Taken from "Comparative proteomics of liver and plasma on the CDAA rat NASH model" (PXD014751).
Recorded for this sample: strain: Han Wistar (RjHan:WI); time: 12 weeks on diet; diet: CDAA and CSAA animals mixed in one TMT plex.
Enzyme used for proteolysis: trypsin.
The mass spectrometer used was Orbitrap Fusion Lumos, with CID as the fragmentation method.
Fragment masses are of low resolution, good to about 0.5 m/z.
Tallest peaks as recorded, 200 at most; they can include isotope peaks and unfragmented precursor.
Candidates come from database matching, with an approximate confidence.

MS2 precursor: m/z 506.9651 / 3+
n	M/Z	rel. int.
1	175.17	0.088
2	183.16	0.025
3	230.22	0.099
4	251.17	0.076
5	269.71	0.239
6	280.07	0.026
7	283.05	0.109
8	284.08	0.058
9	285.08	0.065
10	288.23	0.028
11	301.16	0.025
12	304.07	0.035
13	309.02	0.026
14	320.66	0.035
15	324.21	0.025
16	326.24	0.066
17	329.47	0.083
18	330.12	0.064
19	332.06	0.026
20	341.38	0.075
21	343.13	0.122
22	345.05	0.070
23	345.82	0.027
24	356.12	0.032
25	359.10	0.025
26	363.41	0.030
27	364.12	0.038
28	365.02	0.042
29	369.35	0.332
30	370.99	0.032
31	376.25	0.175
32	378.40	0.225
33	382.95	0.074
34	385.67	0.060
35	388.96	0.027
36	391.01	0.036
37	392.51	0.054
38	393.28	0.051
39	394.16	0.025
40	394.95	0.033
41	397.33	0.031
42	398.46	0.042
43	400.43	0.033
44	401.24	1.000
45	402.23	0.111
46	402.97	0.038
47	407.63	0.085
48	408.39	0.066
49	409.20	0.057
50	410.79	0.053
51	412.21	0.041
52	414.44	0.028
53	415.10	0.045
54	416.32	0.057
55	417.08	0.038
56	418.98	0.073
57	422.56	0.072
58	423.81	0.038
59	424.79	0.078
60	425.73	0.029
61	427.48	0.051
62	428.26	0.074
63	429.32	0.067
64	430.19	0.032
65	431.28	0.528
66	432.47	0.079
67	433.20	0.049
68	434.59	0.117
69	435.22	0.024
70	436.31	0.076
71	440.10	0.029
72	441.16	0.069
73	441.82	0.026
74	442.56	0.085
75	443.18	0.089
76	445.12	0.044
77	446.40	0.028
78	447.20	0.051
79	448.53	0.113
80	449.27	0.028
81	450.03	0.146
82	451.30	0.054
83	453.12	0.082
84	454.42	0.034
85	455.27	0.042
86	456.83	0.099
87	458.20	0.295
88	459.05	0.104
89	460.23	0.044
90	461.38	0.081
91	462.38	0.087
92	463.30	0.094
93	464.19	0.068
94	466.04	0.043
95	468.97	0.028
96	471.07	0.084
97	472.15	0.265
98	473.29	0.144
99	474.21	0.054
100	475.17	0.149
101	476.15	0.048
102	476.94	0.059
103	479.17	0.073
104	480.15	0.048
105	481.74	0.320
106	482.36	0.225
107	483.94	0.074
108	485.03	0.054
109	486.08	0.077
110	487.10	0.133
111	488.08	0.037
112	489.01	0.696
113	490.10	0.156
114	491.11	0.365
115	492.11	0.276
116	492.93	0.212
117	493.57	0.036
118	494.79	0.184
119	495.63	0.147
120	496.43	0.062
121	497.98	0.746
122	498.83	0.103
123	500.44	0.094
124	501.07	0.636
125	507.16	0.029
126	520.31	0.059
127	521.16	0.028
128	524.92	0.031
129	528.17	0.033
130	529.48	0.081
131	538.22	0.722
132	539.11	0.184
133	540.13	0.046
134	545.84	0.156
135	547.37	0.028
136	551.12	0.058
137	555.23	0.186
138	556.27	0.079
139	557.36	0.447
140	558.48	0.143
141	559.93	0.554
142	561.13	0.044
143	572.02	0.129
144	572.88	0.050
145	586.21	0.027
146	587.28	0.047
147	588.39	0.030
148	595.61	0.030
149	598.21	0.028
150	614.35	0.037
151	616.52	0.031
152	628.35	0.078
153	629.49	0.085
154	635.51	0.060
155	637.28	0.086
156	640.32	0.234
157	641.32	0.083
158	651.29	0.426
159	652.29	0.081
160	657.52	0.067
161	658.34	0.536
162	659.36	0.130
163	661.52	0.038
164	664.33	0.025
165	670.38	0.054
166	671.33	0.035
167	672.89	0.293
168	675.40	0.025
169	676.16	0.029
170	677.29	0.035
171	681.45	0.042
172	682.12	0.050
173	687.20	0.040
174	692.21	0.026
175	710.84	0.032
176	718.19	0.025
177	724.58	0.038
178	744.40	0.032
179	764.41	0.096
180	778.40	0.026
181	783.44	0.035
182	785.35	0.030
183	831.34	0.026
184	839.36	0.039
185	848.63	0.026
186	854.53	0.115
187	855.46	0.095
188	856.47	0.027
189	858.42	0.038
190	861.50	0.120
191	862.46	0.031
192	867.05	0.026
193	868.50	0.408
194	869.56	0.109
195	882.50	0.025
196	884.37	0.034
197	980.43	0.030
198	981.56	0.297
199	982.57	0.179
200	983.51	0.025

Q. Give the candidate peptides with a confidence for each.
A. [+229.1629]-VVETPLLHPER 99%

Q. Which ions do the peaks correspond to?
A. y(3) = 401.24 | y(4) = 538.22 | p-H2O+++ = 501.07 | b(8)++ = 559.93 | b(4) = 658.34 | y(7)++ = 431.28 | b(3) = 557.36 | y(5) = 651.29 | b(6) = 868.50 | b(7)++ = 491.11 | b(5)-H2O++ = 369.35 | y(8)++ = 481.74 | b(7) = 981.56 | b(10)++ = 672.89 | y(4)++ = 269.71 | b(4)-H2O = 640.32 | b(5)++ = 378.40 | y(4) isotope = 539.11 | b(7) isotope = 982.57 | b(3) isotope = 558.48 | b(4) isotope = 659.36 | y(7) = 861.50 | y(3) isotope = 402.23 | b(6) isotope = 869.56 | y(6) = 764.41 | y(1) = 175.17 | b(4)-H2O isotope = 641.32 | y(5) isotope = 652.29 | b(2) = 428.26 | y(2) = 304.07 | y(7) isotope = 862.46

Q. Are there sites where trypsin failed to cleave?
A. Missed sites: 0.